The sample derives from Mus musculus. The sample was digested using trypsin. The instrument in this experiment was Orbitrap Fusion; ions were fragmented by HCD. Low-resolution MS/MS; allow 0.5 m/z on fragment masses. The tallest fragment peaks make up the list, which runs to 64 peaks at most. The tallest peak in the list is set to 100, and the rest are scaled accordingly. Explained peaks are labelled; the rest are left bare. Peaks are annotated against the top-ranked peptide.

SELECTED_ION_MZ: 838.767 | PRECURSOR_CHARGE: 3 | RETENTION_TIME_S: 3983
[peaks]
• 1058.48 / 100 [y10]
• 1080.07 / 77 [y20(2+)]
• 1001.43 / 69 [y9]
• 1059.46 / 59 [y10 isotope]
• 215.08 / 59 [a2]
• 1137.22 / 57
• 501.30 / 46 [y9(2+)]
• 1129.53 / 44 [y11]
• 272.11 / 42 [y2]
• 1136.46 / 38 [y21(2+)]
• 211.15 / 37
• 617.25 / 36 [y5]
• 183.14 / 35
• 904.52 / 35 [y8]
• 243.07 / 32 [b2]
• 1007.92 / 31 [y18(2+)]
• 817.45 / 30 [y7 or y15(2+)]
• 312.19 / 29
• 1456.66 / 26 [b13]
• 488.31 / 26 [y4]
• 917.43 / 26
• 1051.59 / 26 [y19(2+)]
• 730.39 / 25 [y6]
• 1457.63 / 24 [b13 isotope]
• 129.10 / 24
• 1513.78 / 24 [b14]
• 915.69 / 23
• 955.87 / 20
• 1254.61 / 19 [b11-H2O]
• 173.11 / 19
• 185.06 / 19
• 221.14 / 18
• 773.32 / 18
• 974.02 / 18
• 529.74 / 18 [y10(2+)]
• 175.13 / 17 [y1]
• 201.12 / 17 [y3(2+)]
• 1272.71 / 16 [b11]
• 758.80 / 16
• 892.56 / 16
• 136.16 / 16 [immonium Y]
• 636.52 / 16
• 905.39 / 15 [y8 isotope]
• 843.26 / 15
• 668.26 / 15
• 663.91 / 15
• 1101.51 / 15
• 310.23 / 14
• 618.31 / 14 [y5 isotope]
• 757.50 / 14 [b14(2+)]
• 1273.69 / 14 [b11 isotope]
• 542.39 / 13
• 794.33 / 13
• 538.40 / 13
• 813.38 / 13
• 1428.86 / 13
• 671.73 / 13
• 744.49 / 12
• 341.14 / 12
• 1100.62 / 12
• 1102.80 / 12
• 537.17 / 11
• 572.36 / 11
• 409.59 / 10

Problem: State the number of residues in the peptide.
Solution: The peptide is 23 residues long.

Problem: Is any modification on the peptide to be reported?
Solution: No reportable modification.

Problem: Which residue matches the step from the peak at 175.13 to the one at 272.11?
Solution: Subtraction gives 96.98, which matches the residue mass of proline (P) (97.05).

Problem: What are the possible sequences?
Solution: EILGSPQRLYDLAGPSSIESEPR (0.99)